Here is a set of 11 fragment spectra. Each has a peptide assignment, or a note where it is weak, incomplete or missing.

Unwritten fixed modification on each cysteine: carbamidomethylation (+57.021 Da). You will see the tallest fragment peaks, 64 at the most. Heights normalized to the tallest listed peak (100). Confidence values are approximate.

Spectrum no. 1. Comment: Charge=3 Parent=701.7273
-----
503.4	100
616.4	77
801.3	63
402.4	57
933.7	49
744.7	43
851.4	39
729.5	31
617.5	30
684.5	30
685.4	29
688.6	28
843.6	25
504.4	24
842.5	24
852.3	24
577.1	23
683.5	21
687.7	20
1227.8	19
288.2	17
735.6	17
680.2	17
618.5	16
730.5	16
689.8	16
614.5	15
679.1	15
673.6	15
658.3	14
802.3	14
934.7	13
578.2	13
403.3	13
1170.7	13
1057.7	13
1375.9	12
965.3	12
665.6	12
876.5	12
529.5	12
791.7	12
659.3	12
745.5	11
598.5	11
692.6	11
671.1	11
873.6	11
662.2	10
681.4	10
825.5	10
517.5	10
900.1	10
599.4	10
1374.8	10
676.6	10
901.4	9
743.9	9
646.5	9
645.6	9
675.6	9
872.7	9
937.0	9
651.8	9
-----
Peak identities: 288.2: y2, 402.4: y3, 503.4: y4, 876.5: y7, 933.7: y8, 842.5: b9, 1057.7: b11, 529.5: b11++, 1170.7: b12, 1227.8: b13, 614.5: b13++, 801.3: b16++, 851.4: b17++, 965.3: b19++, 598.5: y5-H2O, 577.1: b12-H2O++, 616.4: b7 or y5, 679.1: b14-H2O++ or y12-H2O++, 729.5: b8 or y6, 735.6: b15-H2O++ or y13-H2O++, 744.7: y13++ or b15++, 1374.8: b14 or y12, 403.3: y3 isotope, 504.4: y4 isotope, 934.7: y8 isotope
Plausible peptides:
* ASGASLELLNTLGFLLTNLR (prob. 99%)
Modifications: none
Formula: C94H159N25O29
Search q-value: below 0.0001

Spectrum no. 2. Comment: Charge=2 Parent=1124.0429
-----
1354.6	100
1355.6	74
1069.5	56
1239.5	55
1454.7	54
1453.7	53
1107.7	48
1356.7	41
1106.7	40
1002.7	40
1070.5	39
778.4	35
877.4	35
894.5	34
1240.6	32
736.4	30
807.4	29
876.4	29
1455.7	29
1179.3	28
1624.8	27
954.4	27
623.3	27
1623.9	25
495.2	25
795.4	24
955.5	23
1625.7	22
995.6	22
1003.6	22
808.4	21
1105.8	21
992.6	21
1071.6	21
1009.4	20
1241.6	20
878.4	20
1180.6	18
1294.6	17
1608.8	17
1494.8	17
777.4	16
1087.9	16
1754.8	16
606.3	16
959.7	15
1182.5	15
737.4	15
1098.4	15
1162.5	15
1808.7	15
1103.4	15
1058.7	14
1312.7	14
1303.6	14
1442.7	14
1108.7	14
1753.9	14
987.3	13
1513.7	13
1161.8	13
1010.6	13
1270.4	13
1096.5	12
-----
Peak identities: 495.2: y4, 623.3: y5, 736.4: y6, 807.4: y7, 954.4: y8, 795.4: b7, 894.5: b8, 1009.4: b9, 1624.8: b15, 606.3: y5-NH3, 777.4: b7-H2O, 778.4: b7-NH3, 876.4: b8-H2O, 877.4: b8-NH3, 1162.5: b11-NH3, 737.4: y6 isotope, 878.4: b8-NH3 isotope, 1010.6: b9 isotope, 1625.7: b15 isotope
Plausible peptides:
* NTDFFGLVDGLNFALQYQGK (prob. 90%)
Modifications: none
Formula: C104H151N25O31
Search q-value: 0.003

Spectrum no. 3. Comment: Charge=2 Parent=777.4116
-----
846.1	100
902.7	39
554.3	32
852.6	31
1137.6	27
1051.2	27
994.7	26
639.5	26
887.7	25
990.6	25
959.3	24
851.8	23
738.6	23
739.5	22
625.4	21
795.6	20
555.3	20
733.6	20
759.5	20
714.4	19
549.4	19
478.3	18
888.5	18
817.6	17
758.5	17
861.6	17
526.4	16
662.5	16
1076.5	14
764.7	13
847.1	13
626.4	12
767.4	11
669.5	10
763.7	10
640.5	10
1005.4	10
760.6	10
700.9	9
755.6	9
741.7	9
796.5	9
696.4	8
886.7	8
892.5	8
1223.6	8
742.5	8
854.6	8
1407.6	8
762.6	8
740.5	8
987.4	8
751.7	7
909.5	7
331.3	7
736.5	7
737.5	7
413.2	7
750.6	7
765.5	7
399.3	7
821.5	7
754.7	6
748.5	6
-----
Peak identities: 331.3: y3, 478.3: y4, 549.4: y5, 662.5: y6, 733.6: y7, 861.6: y8, 990.6: y9, 1137.6: y10, 669.5: y12++, 821.5: b7, 892.5: b8, 1005.4: b9, 1076.5: b10, 1223.6: b11, 399.3: b4-H2O, 987.4: b9-H2O
Plausible peptides:
* SESLFEQALAFALK (prob. 70%)
* SESIFEQALAFALK (prob. 30%)
These differ only by I and L, which have the same mass.

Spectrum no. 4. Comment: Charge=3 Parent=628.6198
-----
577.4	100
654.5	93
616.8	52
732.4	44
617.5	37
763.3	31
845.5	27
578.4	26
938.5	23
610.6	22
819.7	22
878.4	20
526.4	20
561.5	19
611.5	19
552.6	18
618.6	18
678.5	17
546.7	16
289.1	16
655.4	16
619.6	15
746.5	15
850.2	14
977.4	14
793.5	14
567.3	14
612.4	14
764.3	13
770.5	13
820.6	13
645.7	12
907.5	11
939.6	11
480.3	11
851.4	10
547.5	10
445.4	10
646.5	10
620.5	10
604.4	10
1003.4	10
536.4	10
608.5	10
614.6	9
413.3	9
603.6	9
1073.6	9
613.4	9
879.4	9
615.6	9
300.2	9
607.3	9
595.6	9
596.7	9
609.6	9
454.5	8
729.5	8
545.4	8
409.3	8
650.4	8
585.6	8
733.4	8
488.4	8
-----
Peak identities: 409.3: y3, 480.3: y4, 577.4: y5, 678.5: y6, 793.5: y7, 907.5: y8, 454.5: y8++, 561.5: y10++, 650.4: b5, 763.3: b6, 878.4: b7, 977.4: b8, 654.5: b11++, 729.5: b13-H2O++, 578.4: y5 isotope, 764.3: b6 isotope, 879.4: b7 isotope
Plausible peptides:
* LDFCNLDVNDTPAFSR (prob. 99%)
Modifications: only the fixed ones
Formula: C81H122N22O28S
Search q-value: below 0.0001

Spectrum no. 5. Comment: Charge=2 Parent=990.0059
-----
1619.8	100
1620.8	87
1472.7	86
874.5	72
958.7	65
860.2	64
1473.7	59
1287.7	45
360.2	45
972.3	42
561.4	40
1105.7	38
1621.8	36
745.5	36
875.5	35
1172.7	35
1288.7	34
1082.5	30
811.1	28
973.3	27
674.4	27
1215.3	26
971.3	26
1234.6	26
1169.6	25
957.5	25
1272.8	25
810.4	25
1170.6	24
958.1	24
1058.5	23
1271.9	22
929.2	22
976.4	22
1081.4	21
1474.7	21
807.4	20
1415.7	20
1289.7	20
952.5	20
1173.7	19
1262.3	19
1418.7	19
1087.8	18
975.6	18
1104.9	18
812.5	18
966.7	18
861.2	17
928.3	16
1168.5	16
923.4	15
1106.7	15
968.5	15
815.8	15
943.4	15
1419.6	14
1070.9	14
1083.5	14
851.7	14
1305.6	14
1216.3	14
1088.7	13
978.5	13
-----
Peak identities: 561.4: y5, 674.4: y6, 745.5: y7, 874.5: y8, 1058.5: y10, 1172.7: y11, 1287.7: y12, 1415.7: y13, 1472.7: y14, 1619.8: y15, 810.4: y15++, 860.2: y16++, 360.2: b3, 807.4: b7, 1105.7: b10, 1234.6: b11, 1305.6: b12, 1418.7: b13, 875.5: y8 isotope, 1106.7: b10 isotope, 1173.7: y11 isotope, 1288.7: y12 isotope, 1419.6: b13 isotope, 1473.7: y14 isotope, 1620.8: y15 isotope
Plausible peptides:
* M[Oxidation]LVFGQDNAIEALTEAIK (prob. 99%)
Modifications: oxidation on M1
Formula: C87H143N21O29S
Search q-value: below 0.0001

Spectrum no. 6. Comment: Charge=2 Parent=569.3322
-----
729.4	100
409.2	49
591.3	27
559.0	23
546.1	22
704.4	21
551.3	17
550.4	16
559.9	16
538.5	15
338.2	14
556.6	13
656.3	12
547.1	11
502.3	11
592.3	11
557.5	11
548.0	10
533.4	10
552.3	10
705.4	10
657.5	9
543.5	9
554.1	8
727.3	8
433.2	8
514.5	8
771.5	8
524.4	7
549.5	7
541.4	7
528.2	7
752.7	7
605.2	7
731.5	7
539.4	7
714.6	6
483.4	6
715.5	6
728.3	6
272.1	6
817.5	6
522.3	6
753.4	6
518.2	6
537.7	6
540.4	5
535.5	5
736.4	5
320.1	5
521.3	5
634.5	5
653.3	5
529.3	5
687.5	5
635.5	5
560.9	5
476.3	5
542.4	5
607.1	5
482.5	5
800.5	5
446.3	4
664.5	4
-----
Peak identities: 446.3: y4, 533.4: y5, 729.4: y7, 800.5: y8, 338.2: b3, 409.2: b4, 605.2: b6, 320.1: b3-H2O
Plausible peptides:
* [Gln->pyro-Glu]-QLLAPVSSLAR (prob. 90%)
Modifications: cyclisation to pyroglutamate on the N-terminus
Formula: C51H88N14O15
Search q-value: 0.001

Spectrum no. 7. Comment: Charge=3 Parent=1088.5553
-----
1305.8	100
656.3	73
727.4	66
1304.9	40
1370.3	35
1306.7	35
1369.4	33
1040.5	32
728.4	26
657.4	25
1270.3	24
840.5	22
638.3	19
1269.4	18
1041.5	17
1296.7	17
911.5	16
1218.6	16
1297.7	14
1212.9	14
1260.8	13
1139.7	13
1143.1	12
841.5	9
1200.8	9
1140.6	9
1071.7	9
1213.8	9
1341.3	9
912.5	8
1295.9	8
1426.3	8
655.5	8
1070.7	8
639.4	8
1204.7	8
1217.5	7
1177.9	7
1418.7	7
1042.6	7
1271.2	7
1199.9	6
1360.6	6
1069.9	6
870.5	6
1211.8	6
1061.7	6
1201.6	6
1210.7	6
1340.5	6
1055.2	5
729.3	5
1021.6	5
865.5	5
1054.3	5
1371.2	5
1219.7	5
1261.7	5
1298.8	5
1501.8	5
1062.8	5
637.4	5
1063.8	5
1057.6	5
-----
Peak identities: 656.3: y6, 727.4: y7, 840.5: y8, 911.5: y9, 1040.5: y10, 1139.7: y11, 1210.7: y12, 1297.7: y13, 1501.8: y15, 1021.6: y20++, 1369.4: y28++, 655.5: b7, 865.5: b9, 1418.7: b15, 1212.9: b25++, 1269.4: b26++, 637.4: b7-H2O, 638.3: b7-NH3 or y6-H2O, 1304.9: b27++ or y26++, 657.4: y6 isotope, 728.4: y7 isotope, 841.5: y8 isotope, 912.5: y9 isotope, 1041.5: y10 isotope, 1140.6: y11 isotope, 1298.8: y13 isotope
Plausible peptides:
* VVNTLGAPIDGKGPVDNDGFSAVEAIAPGVIDR (prob. 90%)
Modifications: none
Formula: C143H231N39O48
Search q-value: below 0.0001

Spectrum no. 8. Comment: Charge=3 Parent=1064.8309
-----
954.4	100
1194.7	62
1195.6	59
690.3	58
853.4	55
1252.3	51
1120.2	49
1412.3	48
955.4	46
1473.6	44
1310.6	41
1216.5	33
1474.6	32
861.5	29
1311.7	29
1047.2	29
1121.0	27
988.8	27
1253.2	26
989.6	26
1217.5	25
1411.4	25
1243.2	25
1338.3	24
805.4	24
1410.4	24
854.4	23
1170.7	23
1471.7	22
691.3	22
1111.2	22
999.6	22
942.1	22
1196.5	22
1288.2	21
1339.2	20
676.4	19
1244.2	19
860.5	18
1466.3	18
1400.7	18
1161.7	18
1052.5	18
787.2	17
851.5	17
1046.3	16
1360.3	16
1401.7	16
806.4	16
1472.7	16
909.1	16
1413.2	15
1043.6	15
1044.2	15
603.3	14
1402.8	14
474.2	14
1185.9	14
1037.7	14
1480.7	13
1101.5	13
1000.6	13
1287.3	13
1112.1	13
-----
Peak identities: 474.2: y4, 603.3: y5, 853.4: y7, 954.4: y8, 1195.6: y10, 1310.6: y11, 1473.6: y12, 861.5: y14++, 1046.3: y18++, 1194.7: y21++, 1338.3: y24++, 805.4: b8, 1216.5: b12, 1400.7: b14, 1471.7: b15, 860.5: b17++, 942.1: b18++, 999.6: b19++, 1120.2: b21++, 1170.7: b22++, 1360.3: b25++, 1466.3: b27++, 851.5: b17-H2O++, 1161.7: b22-H2O++, 690.3: y6 or b7, 1101.5: b11 or y19-H2O++, 1243.2: b23-H2O++ or y22-H2O++, 1252.3: y22++ or b23++, 806.4: b8 isotope, 854.4: y7 isotope, 955.4: y8 isotope, 1196.5: y10 isotope, 1217.5: b12 isotope, 1311.7: y11 isotope, 1401.7: b14 isotope, 1472.7: b15 isotope, 1474.6: y12 isotope
Plausible peptides:
* VDGVFTADPAKDPSATM[Oxidation]YDQLTYSEVLDK (prob. 99%)
Modifications: oxidation on M17
Formula: C140H214N32O51S
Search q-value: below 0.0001

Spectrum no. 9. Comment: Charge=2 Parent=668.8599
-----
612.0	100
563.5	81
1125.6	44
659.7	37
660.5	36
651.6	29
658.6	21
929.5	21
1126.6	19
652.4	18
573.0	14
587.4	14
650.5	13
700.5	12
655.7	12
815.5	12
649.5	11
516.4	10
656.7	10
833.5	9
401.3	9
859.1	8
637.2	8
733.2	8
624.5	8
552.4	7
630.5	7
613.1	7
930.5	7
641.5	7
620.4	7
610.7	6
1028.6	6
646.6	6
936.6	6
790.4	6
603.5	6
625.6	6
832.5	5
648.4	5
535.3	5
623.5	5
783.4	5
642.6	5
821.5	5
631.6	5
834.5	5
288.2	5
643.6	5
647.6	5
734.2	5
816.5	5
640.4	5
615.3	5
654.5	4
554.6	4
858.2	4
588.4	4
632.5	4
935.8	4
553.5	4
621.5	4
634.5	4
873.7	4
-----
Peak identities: 288.2: y2, 401.3: y3, 516.4: y4, 587.4: y5, 700.5: y6, 815.5: y7, 929.5: y8, 1028.6: y9, 1125.6: y10, 563.5: y10++, 612.0: y11++, 821.5: b8, 936.6: b9, 620.4: b6-NH3, 659.7: precursor-H2O++, 588.4: y5 isotope, 816.5: y7 isotope, 930.5: y8 isotope, 1126.6: y10 isotope
Plausible peptides:
* NPPVNDLADIIR (prob. 99%)
Modifications: none
Formula: C58H97N17O19
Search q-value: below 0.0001

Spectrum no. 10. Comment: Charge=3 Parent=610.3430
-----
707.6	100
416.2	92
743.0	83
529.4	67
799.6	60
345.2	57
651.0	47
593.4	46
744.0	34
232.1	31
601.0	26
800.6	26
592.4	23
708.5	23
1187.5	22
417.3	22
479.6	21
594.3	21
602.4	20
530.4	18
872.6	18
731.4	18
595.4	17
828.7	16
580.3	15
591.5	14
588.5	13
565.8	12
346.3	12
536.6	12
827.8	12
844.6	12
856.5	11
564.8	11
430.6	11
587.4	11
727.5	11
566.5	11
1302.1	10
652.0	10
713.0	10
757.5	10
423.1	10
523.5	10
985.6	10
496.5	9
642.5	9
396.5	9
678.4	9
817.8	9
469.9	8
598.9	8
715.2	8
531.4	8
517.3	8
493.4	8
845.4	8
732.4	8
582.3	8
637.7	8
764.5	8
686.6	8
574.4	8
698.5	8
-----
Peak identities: 232.1: y2, 345.2: y3, 416.2: y4, 529.4: y5, 642.5: y6, 757.5: y7, 872.6: y8, 985.6: y9, 493.4: y9++, 731.4: b6, 844.6: b7, 479.6: b8++, 1187.5: b10, 651.0: b11++, 707.6: b12++, 743.0: b13++, 799.6: b14++, 698.5: b12-H2O++, 417.3: y4 isotope, 530.4: y5 isotope, 732.4: b6 isotope
Plausible peptides:
* TQQLM[Oxidation]LLLDDLIALGR (prob. 99%)
Modifications: oxidation on M5
Formula: C80H141N21O25S
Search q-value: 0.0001

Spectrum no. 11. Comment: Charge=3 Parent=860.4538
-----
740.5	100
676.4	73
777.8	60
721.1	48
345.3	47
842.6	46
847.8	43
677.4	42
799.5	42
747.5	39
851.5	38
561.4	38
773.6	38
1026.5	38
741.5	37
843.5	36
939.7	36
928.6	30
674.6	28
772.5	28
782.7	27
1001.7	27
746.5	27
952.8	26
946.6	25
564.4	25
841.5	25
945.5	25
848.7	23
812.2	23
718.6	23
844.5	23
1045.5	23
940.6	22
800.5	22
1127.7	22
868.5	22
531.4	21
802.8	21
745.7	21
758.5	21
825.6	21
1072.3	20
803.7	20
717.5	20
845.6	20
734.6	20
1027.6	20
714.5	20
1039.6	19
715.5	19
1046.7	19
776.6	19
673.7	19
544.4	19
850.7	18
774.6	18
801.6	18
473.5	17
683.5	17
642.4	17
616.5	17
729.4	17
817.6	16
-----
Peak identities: 345.3: y3, 473.5: y4, 544.4: y5, 740.5: y7, 939.7: y9, 1026.5: y10, 847.8: y17++, 799.5: b6, 1127.7: b10, 721.1: b13++, 777.8: b14++, 868.5: y8 or b7-H2O, 741.5: y7 isotope, 800.5: b6 isotope, 1027.6: y10 isotope
Plausible peptides:
* QWWQAVSGALAELLSAQPVAQPTK (prob. 99%)
Modifications: none
Formula: C118H183N31O34
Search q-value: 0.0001

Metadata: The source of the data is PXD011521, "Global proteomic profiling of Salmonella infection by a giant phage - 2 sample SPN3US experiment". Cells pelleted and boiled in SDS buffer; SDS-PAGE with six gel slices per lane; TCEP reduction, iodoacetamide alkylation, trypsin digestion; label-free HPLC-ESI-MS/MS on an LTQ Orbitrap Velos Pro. Protease: trypsin. Measured on LTQ Orbitrap Velos. Fragment m/z values are accurate only to about 0.5.